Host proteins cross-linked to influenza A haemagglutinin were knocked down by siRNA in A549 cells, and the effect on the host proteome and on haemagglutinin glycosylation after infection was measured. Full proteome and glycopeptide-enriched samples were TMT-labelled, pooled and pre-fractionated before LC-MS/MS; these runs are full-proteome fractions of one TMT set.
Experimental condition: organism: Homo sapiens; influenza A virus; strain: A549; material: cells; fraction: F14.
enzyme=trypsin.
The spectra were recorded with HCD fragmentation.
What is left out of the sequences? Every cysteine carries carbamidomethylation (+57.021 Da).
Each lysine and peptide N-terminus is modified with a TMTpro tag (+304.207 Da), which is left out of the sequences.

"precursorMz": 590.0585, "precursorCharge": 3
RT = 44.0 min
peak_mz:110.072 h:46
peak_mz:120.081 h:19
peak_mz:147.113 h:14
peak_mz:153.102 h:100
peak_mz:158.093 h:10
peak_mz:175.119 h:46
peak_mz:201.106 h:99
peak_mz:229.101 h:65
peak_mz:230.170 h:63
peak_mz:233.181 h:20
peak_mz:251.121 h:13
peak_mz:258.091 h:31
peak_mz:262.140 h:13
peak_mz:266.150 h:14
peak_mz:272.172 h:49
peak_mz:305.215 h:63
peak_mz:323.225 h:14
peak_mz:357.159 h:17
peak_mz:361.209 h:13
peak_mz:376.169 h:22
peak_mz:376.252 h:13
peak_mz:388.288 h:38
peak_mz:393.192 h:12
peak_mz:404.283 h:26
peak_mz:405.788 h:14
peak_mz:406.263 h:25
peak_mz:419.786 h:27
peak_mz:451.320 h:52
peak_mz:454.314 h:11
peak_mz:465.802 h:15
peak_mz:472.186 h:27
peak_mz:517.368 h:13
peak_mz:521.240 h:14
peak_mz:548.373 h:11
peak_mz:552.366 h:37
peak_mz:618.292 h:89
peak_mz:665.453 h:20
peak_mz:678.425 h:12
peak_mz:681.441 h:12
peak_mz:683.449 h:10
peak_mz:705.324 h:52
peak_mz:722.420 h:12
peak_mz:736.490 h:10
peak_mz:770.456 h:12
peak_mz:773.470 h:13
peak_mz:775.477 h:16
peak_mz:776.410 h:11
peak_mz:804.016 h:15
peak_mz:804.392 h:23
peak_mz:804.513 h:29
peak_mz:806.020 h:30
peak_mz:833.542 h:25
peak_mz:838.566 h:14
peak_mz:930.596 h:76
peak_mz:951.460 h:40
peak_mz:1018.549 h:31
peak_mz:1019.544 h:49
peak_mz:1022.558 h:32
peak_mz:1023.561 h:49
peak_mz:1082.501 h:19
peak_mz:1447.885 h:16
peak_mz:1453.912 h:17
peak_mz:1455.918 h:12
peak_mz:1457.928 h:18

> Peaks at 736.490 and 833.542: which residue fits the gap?
A residue mass of 97.053, that of proline (P), matches the observed gap of 97.052.

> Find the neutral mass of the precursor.
The m/z less the proton mass (1.00728), all multiplied by 3, is 1767.154 Da.

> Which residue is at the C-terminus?
K, lysine.

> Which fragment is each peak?
- 451.32: y1+ +K
- 552.37: y2+ +T
- 665.45: y3+ +L
- 736.49: y4+ +A
- 833.54: y5+ +P
- 930.60: y6+ +P
- 465.80: y6++
- 406.26: b1+ +T
- 838.57: b2+ +K
- 419.79: b2++
- 305.22: cleaved tag

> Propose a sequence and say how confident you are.
TKPPALTK
Match probability: 99%

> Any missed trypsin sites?
The peptide contains none.

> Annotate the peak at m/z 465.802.
The ion y6++ gives the peak at m/z 465.802; it corresponds to the last 6 residues (PPALTK), charge 2+.

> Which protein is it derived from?
INO80 complex subunit D (INO80D, Q53TQ3, Homo sapiens), residues 538 to 545.

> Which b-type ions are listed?
b1 and b2.